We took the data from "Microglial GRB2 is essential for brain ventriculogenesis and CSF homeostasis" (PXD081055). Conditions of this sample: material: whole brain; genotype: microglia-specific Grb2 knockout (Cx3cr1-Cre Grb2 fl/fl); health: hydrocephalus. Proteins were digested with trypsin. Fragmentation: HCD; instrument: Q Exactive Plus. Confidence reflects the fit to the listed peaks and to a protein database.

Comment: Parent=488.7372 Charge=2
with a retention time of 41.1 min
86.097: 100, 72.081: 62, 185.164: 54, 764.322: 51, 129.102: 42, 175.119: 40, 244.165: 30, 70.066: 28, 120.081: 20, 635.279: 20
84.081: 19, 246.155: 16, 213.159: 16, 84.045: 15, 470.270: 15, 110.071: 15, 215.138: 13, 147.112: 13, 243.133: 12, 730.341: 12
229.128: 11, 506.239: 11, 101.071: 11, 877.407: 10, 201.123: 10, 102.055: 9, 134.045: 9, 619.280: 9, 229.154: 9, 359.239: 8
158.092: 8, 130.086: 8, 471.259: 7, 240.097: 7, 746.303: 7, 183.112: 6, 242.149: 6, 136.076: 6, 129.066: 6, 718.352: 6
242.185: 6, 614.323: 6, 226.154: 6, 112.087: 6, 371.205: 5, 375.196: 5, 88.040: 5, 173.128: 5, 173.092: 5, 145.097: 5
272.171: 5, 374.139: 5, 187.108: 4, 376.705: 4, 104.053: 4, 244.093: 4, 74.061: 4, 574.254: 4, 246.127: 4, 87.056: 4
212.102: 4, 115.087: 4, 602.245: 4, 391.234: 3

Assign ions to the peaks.
V immonium	72.081
E-H2O immonium	84.045
L/I immonium	86.097
E immonium	102.055
H immonium	110.071
R-NH3 immonium	112.087
Y immonium	136.076
y1-NH3	158.092
y1	175.119
a2	185.164
b2	213.159
y4	635.279
y5	764.322
y6	877.407

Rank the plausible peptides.
VLEC(cam)YHR - probable

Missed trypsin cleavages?
Missed cleavages: none.

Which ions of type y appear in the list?
y1, y4, y5 and y6.